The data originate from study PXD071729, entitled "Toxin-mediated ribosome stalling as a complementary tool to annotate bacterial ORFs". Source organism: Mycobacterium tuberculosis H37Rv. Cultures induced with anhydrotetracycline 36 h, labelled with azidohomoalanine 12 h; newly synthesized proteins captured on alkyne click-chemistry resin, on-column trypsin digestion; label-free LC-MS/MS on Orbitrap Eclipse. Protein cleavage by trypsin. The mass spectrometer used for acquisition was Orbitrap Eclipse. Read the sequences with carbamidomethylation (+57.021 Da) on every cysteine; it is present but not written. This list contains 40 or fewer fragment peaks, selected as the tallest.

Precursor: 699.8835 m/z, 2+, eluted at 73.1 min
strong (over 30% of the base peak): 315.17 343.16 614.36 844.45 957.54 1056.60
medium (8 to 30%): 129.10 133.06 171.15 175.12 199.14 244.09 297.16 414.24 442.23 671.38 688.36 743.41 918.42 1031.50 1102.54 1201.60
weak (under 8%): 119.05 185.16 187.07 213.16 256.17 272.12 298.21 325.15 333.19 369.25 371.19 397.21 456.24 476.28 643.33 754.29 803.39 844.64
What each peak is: 175.12: y1, 333.19: y3, 614.36: y6, 743.41: y7, 844.45: y8, 957.54: y9, 1056.60: y10, 187.07: b2, 244.09: b3, 343.16: b4, 442.23: b5, 325.15: b4-H2O, 315.17: a4, 414.24: a5, 185.16: internal VI-CO, 213.16: internal VI, 256.17: internal GVV, 272.12: internal DGV, 371.19: internal DGVV
Peptide candidates:
1) ADGVVITEPLAGTR (confident, 99%)
Modifications: none
Chemical formula: C60H103N17O21
Calculated mass: 1397.7514 Da
Precursor mass error: +0.7 ppm
Share of listed intensity explained: 69%
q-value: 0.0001
Residues the ladder does not order: A1-D2, P9-A11, G12-T13
Looks chimeric with: VVVAIDDPDTSLR, 2+, precursor 700.38. Ions: 199.14: b2, 298.21: b3, 369.25: b4, 476.28: y4, 688.36: y6, 803.39: y7, 918.42: y8, 1031.50: y9, 1102.54: y10, 1201.60: y11